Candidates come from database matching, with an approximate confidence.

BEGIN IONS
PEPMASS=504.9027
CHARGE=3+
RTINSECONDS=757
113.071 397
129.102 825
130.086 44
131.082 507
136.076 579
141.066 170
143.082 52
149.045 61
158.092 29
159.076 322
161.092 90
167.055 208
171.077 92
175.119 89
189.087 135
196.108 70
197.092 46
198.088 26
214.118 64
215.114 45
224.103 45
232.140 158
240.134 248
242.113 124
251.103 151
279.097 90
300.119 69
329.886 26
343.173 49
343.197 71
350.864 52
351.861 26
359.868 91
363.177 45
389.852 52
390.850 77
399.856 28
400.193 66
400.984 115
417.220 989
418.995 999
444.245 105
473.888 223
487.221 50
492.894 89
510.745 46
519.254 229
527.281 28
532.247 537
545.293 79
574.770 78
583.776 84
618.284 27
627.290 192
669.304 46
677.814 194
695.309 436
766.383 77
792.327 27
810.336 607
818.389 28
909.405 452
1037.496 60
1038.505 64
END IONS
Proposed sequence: GTTSEKVDYDGQGR (confident, 99%)
Modifications: none
Calculated monoisotopic mass: 1511.6852 Da
Error: +0.7 ppm
Matched intensity: 62%
Bond coverage: 11 of 13
Protein's organism: Homo sapiens
Observed mass: 1511.686 Da
Stretches of unproven order: G1-T2, G11-Q12
Peak labels:
131.08  a2
136.08  Y immonium
141.07  b2-H2O
158.09  y1-NH3
159.08  b2
161.09  int(TS-CO)
171.08  int(TS-H2O)
175.12  y1
189.09  int(TS)
215.11  y2-NH3
232.14  y2
242.11  b3-H2O
251.10  int(DY-CO)
279.10  int(DY)
343.17  y3-NH3
343.20  int(KVD)
400.19  y4-NH3
417.22  y4
444.25  int(SEKV)
510.75  y9-NH3^2
519.25  y9^2
532.25  y5
574.77  y10-H2O^2
583.78  y10^2
618.28  y11-H2O^2
627.29  y11^2
669.30  y12-NH3^2
677.81  y12^2
695.31  y6
792.33  y7-H2O
810.34  y7
818.39  b8
909.41  y8
1037.50  y9
1038.51  y9 M+1

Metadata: Sample: Homo sapiens. Recorded for this sample: strain: MDA-MB-231; material: conditioned medium (secretome); method: SILAC, Q Exactive. The digest was prepared with trypsin. Acquired with HCD fragmentation.